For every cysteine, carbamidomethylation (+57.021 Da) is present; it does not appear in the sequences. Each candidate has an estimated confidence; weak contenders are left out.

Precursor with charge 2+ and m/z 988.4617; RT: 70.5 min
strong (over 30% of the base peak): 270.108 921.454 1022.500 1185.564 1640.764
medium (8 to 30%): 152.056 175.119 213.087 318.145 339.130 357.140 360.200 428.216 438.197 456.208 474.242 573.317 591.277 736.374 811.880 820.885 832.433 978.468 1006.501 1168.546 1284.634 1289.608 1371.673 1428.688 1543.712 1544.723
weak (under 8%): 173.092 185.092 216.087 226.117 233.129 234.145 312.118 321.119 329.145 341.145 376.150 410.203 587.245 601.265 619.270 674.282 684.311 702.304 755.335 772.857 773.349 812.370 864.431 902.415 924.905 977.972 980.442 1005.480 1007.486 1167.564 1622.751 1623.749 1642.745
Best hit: ATYPDGSVYTGQYVNGQR
Confidence: very strong, 99%
Lower-ranked matches: none close
Molecular formula: C86H126N24O30
Monoisotopic mass: 1974.9072 Da
Precursor error: +0.8 ppm
Intensity explained: 74%
Protein match: MORN repeat protein (SPO0425, Q5LWB7)
Species: Ruegeria pomeroyi
Order not fixed by the main ion series: A1-T2, Y13-V14, G16-Q17
Assignments: 1185.564 [y10], 1022.500 [y9], 921.454 [y8], 1640.764 [y15], 270.108 [internal PDG], 1428.688 [y13], 1284.634 [y11], 474.242 [y4], 820.885 [y15^2+], 736.374 [y6], 213.087 [internal PD], 357.140 [internal PDGS], 1544.723 [y14 isotope], 1543.712 [y14], 175.119 [y1], 318.145 [b3-H2O], 1371.673 [y12], 360.200 [y3], 456.208 [internal PDGSV], 1168.546 [y10-NH3], 811.880 [y15-H2O^2+], 812.370 [y15-NH3^2+], 619.270 [internal PDGSVY], 902.415 [y16^2+], 376.150 [internal YPD], 1167.564 [y10-H2O], 864.431 [y7], 1623.749 [y15-NH3], 185.092 [internal PD-CO], 773.349 [b8-H2O], 1622.751 [y15-H2O], 1005.480 [y9-NH3], 173.092 [b2], 587.245 [b6-H2O], 674.282 [b7-H2O]

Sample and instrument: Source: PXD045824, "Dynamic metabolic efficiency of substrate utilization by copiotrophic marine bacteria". Species listed for the study: Alteromonas macleodii and Ruegeria pomeroyi DSS-3. Proteolysis: trypsin. Analysis was carried out on Orbitrap Fusion.